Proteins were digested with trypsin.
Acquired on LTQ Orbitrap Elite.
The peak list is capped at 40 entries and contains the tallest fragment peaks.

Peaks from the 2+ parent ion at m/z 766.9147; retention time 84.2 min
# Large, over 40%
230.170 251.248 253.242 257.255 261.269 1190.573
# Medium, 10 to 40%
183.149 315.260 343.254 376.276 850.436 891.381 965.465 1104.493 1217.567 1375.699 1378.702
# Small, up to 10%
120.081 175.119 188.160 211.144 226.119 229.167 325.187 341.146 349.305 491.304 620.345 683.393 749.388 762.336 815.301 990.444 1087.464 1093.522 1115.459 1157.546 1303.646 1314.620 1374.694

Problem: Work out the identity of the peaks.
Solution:
cleaved tag 230.17
a1 315.26
internal-PQD 341.15
b1 343.25
y1 376.28
y2 491.30
y3 620.35
b4 683.39
y4 749.39
y5 850.44
y6 965.47
y7 1093.52
b8 1157.55
y8 1190.57

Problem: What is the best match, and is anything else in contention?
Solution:
  (tmt)-LPQDTEEDK(tmt) | high

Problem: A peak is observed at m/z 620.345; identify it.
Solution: Identity of m/z 620.345: y3 - the last 3 residues (EDK), charge 1+.

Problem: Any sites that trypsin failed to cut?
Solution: No site was missed.

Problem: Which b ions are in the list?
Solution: b1, b4 and b8.

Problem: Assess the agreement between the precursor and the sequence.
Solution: With a calculated m/z of 766.9141, the error comes to +0.8 ppm.